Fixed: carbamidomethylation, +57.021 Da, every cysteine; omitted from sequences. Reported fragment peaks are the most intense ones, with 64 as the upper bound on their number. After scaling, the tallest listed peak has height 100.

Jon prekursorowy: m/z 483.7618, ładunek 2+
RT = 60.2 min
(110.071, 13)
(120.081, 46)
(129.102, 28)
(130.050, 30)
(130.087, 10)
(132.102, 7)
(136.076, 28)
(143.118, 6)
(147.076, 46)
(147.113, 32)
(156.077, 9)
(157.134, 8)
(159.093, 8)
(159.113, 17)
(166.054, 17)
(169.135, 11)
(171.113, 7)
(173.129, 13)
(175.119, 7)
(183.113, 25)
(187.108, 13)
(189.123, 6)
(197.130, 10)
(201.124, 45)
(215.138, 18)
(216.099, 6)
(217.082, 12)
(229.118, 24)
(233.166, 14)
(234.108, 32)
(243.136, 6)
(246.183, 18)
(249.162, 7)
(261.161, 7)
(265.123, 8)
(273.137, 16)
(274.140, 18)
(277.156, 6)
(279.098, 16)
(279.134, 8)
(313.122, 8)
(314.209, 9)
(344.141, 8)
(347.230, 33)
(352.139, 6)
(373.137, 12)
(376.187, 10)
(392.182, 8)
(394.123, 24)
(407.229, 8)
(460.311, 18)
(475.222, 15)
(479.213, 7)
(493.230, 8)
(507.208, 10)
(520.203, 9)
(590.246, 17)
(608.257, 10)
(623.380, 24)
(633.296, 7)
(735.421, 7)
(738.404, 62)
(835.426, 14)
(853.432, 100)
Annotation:
147.113	y1 +K
246.183	y2 +V
347.230	y3 +T
460.311	y4 +L
623.380	y5 +Y
738.404	y6 +D
853.432	y7 +D
229.118	b2 +LD
344.141	b3 +D
507.208	b4 +Y
129.102	y1-H2O
130.087	y1-NH3
835.426	y7-H2O
201.124	a2
479.213	a4
314.209	internal LTV
392.182	internal DYL
394.123	internal DDY
493.230	internal DYLT
136.076	Imm-Y
Assignment: LDDYLTVK
ID confidence: near certain, 99%
Next best: none in contention
Molecular formula: C44H71N9O15
Calculated mass: 965.5070 Da
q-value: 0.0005
Protein match: type I protein arginine methyltransferase (prmt1, F1R3J9)
Species: Danio rerio
Observed mass: 965.509 Da
Specificity: one end was not made by the enzyme
Residues the ladder does not order: none

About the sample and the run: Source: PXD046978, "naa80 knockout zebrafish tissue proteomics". Species: Danio rerio. Experimental condition: material: gut; genotype: wild type. Digest: trypsin. Spectra were recorded on Orbitrap Exploris 480 using HCD fragmentation.